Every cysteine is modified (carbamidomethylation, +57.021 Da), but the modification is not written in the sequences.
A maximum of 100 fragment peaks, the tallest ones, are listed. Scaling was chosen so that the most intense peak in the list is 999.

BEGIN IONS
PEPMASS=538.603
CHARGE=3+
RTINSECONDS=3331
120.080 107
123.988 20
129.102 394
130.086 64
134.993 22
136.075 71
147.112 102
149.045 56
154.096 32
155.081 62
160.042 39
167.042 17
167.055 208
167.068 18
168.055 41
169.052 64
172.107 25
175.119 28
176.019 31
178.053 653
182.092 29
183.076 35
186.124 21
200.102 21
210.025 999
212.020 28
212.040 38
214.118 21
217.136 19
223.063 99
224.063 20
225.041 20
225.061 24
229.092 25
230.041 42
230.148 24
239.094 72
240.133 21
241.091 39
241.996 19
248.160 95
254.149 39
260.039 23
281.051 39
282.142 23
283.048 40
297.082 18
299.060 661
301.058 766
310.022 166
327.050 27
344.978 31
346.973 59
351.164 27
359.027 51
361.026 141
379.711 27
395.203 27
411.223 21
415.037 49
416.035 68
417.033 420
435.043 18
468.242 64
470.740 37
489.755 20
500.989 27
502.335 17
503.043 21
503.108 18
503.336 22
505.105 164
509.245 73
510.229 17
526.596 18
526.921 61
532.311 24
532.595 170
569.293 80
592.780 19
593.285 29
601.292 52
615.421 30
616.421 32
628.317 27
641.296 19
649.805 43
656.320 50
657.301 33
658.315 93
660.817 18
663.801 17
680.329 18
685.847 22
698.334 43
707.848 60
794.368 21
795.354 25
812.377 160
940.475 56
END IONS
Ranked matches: {"QAVNNFKNETGYTK": "99%"}
PTMs: none; Intensity explained: 26%; Backbone bonds with an ion: 11 of 13; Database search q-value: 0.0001
Ions assigned:
120.080  immonium F
129.102  y1-H2O
130.086  y1-NH3
136.075  immonium Y
147.112  y1
172.107  a2
182.092  b2-H2O
183.076  b2-NH3
200.102  b2
230.148  y2-H2O
248.160  y2
282.142  b3-NH3
395.203  b4-H2O
411.223  y3
468.242  y4
470.740  y8++
509.245  b5-H2O
510.229  b5-NH3
532.595  precursor-H2O+++
569.293  y5
592.780  y10-NH3++
593.285  b11-H2O++
601.292  y10++
649.805  y11-NH3++
657.301  b6-NH3
658.315  y11++
680.329  y6-H2O
698.334  y6
707.848  y12++
794.368  y7-H2O
795.354  y7-NH3
812.377  y7
940.475  y8

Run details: The study's record names Homo sapiens and Mus musculus. The peptides come from proteins digested with trypsin. Source instrument: Q Exactive.